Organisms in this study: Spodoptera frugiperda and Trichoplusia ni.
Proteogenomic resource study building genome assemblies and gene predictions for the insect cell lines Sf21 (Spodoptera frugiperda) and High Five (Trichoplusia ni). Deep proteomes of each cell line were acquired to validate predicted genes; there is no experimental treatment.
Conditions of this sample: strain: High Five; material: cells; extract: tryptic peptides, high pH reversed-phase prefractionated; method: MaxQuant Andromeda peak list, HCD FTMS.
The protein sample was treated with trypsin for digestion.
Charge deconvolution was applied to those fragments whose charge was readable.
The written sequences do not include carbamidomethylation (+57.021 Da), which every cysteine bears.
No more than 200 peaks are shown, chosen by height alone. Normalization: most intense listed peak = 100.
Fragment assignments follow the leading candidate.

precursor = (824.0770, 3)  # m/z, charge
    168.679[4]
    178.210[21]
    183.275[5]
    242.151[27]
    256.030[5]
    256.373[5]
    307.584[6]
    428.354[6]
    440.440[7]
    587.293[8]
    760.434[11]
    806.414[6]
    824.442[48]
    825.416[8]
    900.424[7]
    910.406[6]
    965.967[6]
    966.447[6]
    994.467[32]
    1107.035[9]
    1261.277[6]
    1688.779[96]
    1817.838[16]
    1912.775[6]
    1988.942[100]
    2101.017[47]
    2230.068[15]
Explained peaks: 1688.779 is y15 | 2101.017 is y19 | 994.467 is y18^2 | 242.151 is b2 | 1817.838 is y16 | 900.424 is y16-18^2 | 965.967 is y17^2
Top hit: LQQIGIEPSQSSPESDRESNLR
Chance of being right: 90%
Monoisotopic mass: 2469.2096 Da
Bond coverage: 6 of 21
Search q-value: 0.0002
Source protein: Uncharacterized protein LOC113495041 isoform X1 (LOC113495041, A0A7E5VM60)
Protein positions: 598-619
Observed mass: 2469.209 Da
Stretches of unproven order: L1-Q2, P8-R22